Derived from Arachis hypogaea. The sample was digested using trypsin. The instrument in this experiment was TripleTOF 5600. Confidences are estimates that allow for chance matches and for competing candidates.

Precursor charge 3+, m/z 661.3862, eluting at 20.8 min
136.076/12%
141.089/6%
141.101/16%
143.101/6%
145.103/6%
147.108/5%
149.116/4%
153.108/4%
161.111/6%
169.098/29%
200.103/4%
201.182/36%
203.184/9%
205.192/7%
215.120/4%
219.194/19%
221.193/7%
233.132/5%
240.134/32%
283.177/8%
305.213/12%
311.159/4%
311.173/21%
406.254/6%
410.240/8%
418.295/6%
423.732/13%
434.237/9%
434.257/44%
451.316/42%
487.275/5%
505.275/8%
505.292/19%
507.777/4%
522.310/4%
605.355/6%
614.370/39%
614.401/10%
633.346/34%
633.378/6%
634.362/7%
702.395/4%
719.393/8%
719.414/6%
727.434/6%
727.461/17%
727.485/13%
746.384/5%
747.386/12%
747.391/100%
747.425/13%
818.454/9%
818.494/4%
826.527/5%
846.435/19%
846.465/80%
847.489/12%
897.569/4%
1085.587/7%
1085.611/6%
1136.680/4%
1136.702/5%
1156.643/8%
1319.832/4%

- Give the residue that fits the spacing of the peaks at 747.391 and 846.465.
  Spacing 99.074 -> valine (V), residue mass 99.068.

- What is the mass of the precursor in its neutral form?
  M = (m/z − 1.00728) × 3 = 1981.137 Da.

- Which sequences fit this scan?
  1) [+304.2054]-EAQNVPAAAVLYK[+304.2054] [99%]

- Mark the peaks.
  136.076: immonium Y; 141.101: internal PA-CO; 169.098: internal PA; 200.103: internal AQ; 240.134: internal PAA; 305.213: tag ion; 311.173: internal NVP; 406.254: a1; 410.240: internal PAAAV; 434.257: b1; 451.316: y1; 487.275: b2-H2O; 505.292: b2; 605.355: a3; 614.370: y2; 633.346: b3; 719.393: a4; 727.461: y3; 747.391: b4; 826.527: y4; 846.465: b5; 897.569: y5; 1085.587: b8; 1136.702: y8; 1156.643: b9

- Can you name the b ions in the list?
  b1, b2, b3, b4, b5, b8 and b9.